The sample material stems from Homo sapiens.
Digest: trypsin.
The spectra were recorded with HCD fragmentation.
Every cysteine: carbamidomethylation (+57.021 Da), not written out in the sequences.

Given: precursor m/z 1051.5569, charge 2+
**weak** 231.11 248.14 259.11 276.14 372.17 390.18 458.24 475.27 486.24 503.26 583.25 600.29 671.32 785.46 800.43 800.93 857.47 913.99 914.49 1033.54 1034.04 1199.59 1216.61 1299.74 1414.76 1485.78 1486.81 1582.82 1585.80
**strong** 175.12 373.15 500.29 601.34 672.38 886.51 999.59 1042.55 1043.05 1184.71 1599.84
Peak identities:
y1 +R: 175.12
y4 +PLD: 500.29
y5 +T: 601.34
y6 +A: 672.38
y7 +L: 785.46
y8 +T: 886.51
y9 +I: 999.59
y11 +GK: 1184.71
y12 +D: 1299.74
y13 +D: 1414.76
y15 +NA: 1599.84
y15++: 800.43
y17++ +NI: 913.99
b2 +QF: 276.14
b3 +N: 390.18
b4 +I: 503.26
b11: 1216.61
y15-NH3: 1582.82
b2-NH3: 259.11
b3-H2O: 372.17
b3-NH3: 373.15
b4-NH3: 486.24
b5-NH3: 600.29
b6-NH3: 671.32
b11-NH3: 1199.59
b15-NH3: 1585.80
a2: 248.14
a4: 475.27
precursor-H2O++: 1042.55
precursor-NH3++: 1043.05
y15++ isotope: 800.93
y17++ isotope: 914.49
Best match: QFNINADDGKITLATPLDR
Match probability: 0.99
Mods: none
Monoisotopic mass: 2101.0804 Da
Share of listed intensity explained: 90%
Protein's organism: Homo sapiens
Precursor neutral mass: 2101.099 Da
Residues whose order the peaks leave open: Q1-F2, N5-A6, G9-K10, P16-D18